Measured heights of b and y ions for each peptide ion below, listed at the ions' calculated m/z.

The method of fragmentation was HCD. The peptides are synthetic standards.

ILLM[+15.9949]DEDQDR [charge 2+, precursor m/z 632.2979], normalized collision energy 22
> 175.119;3 y1
> 227.175;43 b2
> 290.146;3 y2
> 340.259;12 b3
> 418.204;5 y3
> 462.672;5 y7^2
> 487.295;8 b4
> 519.214;100 y8^2
> 533.231;6 y4
> 575.756;23 y9^2
> 602.322;3 b5
> 662.274;7 y5
> 731.364;2 b6
> 777.301;25 y6
> 846.391;2 b7
> 924.336;32 y7
> 974.450;2 b8
> 1037.420;45 y8
> 1089.477;2 b9
> 1150.505;5 y9

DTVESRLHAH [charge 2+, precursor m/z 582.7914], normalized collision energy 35
> 156.077;100 y1
> 217.082;17 b2
> 227.114;31 y2
> 316.150;3 b3
> 360.699;4 y6^2
> 364.173;6 y3
> 401.209;6 b7^2
> 425.220;3 y7^2
> 445.193;2 b4
> 469.738;3 b8^2
> 474.754;9 y8^2
> 477.257;2 y4
> 505.257;3 b9^2
> 525.278;8 y9^2
> 633.358;2 y5
> 688.326;14 b6
> 720.390;19 y6
> 801.410;10 b7
> 849.433;30 y7
> 938.469;25 b8
> 948.501;15 y8
> 1009.506;23 b9

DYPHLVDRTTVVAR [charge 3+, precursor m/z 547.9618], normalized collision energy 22
> 175.119;1 y1
> 279.098;12 b2
> 376.150;1 b3
> 401.748;6 y7^2
> 444.293;1 y4
> 459.262;3 y8^2
> 498.749;2 b8^2
> 508.796;11 y9^2
> 513.209;2 b4
> 565.338;17 y10^2
> 626.293;3 b5
> 633.867;16 y11^2
> 682.394;100 y12^2
> 725.362;1 b6

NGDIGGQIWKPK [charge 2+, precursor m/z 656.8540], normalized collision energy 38
> 147.113;17 y1
> 172.072;91 b2
> 244.166;85 y2
> 287.099;100 b3
> 372.261;34 y3
> 400.183;5 b4
> 400.245;1 y6^2
> 428.756;1 y7^2
> 457.204;1 b5
> 457.266;6 y8^2
> 513.808;5 y9^2
> 558.340;21 y4
> 571.322;1 y10^2
> 599.833;2 y11^2
> 642.284;5 b7
> 671.424;10 y5
> 755.368;2 b8
> 799.482;3 y6
> 856.504;11 y7
> 913.525;48 y8
> 1026.609;10 y9
> 1141.636;3 y10
> 1166.595;1 b11
> 1198.658;2 y11

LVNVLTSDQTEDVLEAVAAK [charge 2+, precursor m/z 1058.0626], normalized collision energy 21
> 147.113;7 y1
> 213.160;5 b2
> 218.150;11 y2
> 289.187;84 y3
> 327.203;39 b3
> 388.255;14 y4
> 426.271;67 b4
> 459.293;20 y5
> 539.355;66 b5
> 588.335;18 y6
> 640.403;31 b6
> 701.419;23 y7
> 842.462;12 b8
> 845.431;17 y16^2
> 894.965;15 y17^2
> 915.515;10 y9
> 951.986;18 y18^2
> 970.520;18 b9
> 1044.557;25 y10
> 1071.568;13 b10
> 1145.605;30 y11
> 1273.663;25 y12
> 1315.638;10 b12
> 1388.690;45 y13
> 1414.706;13 b13
> 1475.722;71 y14
> 1576.770;100 y15
> 1689.854;41 y16
> 1826.938;13 b17

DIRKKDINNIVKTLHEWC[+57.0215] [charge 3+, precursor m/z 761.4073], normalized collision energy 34
> 179.048;100 y1
> 229.118;9 b2
> 321.208;3 b5^2
> 365.128;48 y2
> 378.722;8 b6^2
> 385.219;11 b3
> 435.264;15 b7^2
> 487.232;3 y7^2
> 492.285;24 b8^2
> 494.170;2 y3
> 513.314;5 b4
> 536.766;2 y8^2
> 549.307;65 b9^2
> 605.849;54 b10^2
> 631.229;26 y4
> 641.409;19 b5
> 650.329;3 y10^2
> 655.383;19 b11^2
> 719.430;2 b12^2
> 744.313;7 y5
> 756.436;31 b6
> 769.954;9 b13^2
> 826.496;4 b14^2
> 845.361;10 y6
> 869.520;9 b7
> 895.026;14 b15^2
> 959.547;16 b16^2
> 973.456;20 y7
> 983.563;8 b8
> 1052.587;2 b17^2
> 1072.524;18 y8
> 1097.606;6 b9
> 1185.609;3 y9
> 1210.690;3 b10
> 1299.651;2 y10
> 1309.759;4 b11